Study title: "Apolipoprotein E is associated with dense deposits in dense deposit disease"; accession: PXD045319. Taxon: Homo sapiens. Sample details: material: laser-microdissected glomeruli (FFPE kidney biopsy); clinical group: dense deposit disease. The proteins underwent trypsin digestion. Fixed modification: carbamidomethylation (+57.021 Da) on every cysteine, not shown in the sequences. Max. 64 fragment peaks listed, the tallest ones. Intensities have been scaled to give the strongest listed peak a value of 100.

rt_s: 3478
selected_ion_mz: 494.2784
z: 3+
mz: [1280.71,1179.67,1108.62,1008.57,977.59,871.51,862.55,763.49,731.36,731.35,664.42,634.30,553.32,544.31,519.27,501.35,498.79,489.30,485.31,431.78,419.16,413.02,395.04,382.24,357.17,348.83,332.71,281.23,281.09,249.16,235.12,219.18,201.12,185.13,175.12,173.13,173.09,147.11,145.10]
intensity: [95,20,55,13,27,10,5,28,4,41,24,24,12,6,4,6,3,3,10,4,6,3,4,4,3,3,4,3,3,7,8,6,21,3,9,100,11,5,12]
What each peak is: 145.10 (int(TA-CO)), 173.09 (int(TA)), 173.13 (a2+), 175.12 (y1+), 185.13 (int(AL)), 201.12 (b2+), 332.71 (y5++), 382.24 (y6++), 419.16 (int(TAMD)), 431.78 (y7++), 489.30 (y8++), 501.35 (y4+), 664.42 (y5+), 763.49 (y6+), 862.55 (y7+), 977.59 (y8+), 1108.62 (y9+), 1179.67 (y10+), 1280.71 (y11+)
Top hit: TVTAMDVVYALK[Methyl]R
Match confidence: 0.85
Alternative assignments: other (0.15)
Mods: methylation on K12
Calculated monoisotopic mass: 1479.8119 Da
Precursor mass error: +1.0 ppm
Backbone bonds with an ion: 9 of 12
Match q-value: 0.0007
From protein: Histone H4 (H4C1, P62805)
Residues: 81-93
Residues the ladder does not order: T1-V2, A10-K12